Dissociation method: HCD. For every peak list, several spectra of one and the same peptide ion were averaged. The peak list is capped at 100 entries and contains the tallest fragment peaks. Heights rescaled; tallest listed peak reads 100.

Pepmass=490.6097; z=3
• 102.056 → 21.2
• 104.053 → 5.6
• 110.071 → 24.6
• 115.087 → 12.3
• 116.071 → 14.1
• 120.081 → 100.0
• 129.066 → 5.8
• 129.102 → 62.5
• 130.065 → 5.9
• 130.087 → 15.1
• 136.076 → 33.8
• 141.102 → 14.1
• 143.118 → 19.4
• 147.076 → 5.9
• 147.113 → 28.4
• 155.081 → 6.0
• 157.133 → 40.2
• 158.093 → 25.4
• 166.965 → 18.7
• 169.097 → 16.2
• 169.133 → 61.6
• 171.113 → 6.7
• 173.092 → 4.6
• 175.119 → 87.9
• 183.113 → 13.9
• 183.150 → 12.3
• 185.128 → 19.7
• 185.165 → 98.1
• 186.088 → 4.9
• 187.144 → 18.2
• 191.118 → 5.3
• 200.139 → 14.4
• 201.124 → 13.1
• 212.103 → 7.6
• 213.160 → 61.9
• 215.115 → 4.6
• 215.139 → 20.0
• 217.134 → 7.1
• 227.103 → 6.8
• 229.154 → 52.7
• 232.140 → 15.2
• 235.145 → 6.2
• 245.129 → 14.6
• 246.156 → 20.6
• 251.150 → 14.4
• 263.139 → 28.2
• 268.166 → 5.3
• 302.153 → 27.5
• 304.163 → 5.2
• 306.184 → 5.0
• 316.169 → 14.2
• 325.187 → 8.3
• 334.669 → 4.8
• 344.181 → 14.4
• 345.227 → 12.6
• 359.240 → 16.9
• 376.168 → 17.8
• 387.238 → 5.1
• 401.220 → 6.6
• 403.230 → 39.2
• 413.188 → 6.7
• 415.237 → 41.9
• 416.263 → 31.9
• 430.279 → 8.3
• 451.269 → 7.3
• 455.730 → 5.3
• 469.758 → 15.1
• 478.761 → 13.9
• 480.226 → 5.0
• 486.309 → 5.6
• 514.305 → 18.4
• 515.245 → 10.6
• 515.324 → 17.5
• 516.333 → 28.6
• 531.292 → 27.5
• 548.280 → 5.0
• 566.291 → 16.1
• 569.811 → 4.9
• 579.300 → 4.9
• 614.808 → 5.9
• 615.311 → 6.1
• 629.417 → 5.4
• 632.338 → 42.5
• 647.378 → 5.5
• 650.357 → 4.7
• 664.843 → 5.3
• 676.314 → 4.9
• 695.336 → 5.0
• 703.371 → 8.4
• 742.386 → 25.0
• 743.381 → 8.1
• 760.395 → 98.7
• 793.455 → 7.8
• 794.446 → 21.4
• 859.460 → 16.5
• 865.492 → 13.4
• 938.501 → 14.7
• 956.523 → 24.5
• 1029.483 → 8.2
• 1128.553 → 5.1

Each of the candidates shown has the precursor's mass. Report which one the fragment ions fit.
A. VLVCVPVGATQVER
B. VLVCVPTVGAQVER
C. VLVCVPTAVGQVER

Pick A, VLVCVPVGATQVER.

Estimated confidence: 0.99
Fragment assignments: 102.06 is E immonium; 158.09 is y1-NH3+; 175.12 is y1+; 185.17 is a2+; 213.16 is b2+; 302.15 is int(VCV); 304.16 is y2+; 316.17 is int(LVC); 325.19 is int(PVGA); 387.24 is a4+; 403.23 is y3+; 415.24 is b4+; 469.76 is y9-H2O++; 478.76 is y9++; 486.31 is a5+; 514.31 is b5+; 531.29 is y4+; 615.31 is y5-NH3+; 632.34 is y5+; 703.37 is y6+; 742.39 is y7-H2O+; 743.38 is y7-NH3+; 760.40 is y7+; 859.46 is y8+; 938.50 is y9-H2O+; 956.52 is y9+